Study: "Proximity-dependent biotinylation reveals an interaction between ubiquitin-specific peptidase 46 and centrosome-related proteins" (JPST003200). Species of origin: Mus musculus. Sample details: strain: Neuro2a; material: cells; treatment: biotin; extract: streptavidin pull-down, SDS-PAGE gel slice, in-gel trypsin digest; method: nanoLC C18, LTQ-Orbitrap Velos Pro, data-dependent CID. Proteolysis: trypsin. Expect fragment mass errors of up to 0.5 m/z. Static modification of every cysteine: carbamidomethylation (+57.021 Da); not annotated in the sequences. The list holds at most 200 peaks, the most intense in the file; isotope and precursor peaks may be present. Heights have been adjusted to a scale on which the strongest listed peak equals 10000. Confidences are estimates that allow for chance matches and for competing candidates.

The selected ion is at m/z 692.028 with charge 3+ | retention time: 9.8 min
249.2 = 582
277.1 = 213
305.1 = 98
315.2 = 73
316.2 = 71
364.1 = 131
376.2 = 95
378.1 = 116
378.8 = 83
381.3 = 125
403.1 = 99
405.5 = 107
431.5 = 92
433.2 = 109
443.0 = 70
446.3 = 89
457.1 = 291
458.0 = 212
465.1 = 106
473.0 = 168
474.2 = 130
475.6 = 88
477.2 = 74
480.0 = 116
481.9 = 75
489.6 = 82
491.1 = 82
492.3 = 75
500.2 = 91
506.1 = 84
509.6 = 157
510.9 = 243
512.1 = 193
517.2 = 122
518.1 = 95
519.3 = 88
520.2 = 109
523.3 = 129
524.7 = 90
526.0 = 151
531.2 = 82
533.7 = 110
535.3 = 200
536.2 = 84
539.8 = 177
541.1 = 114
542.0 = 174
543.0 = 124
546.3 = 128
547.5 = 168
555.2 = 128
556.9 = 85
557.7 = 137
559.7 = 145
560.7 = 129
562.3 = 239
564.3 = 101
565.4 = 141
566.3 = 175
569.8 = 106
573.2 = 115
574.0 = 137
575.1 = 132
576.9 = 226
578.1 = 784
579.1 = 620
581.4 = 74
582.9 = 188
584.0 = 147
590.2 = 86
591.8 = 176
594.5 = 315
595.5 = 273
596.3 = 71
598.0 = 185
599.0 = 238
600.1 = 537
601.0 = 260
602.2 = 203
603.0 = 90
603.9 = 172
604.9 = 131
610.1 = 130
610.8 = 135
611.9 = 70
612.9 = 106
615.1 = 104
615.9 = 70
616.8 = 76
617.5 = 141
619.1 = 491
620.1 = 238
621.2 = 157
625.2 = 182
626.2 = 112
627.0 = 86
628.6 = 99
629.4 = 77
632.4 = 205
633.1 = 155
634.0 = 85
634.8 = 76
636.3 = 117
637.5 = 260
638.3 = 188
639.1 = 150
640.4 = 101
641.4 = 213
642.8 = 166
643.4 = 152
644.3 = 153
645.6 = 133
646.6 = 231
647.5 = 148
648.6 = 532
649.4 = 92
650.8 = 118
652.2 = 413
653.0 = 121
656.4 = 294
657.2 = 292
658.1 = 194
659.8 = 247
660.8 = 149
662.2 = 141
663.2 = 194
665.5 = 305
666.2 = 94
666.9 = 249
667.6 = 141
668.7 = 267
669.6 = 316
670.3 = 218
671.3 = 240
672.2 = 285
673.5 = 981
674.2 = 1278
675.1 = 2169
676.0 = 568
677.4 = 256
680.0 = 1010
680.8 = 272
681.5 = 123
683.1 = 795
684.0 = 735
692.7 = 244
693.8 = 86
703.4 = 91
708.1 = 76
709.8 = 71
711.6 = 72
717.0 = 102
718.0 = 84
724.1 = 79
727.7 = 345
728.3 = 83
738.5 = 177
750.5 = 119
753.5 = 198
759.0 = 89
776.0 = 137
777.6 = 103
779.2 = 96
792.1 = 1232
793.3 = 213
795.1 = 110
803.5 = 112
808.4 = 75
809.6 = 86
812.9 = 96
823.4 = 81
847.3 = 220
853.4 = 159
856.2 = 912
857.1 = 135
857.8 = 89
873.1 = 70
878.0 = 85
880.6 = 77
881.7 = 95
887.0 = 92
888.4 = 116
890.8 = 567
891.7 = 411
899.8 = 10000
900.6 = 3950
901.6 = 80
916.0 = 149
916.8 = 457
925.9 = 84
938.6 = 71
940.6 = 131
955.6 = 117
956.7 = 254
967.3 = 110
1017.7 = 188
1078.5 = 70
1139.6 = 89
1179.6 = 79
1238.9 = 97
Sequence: YISQEEQSTAALTLYTKK
ID confidence: 0.99
Runners-up: none
PTMs: none; Molecular formula: C92H148N22O32; Cleavages seen: 5 of 17; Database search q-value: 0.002; From protein: HAUS augmin-like complex subunit 3 (Haus3, Q8QZX2); Position in protein: 203-220
Marked peaks: 249.2 a2, 277.1 b2, 599.0 y11++, 727.7 y13++, 792.1 y14++, 856.2 y15++, 899.8 y16++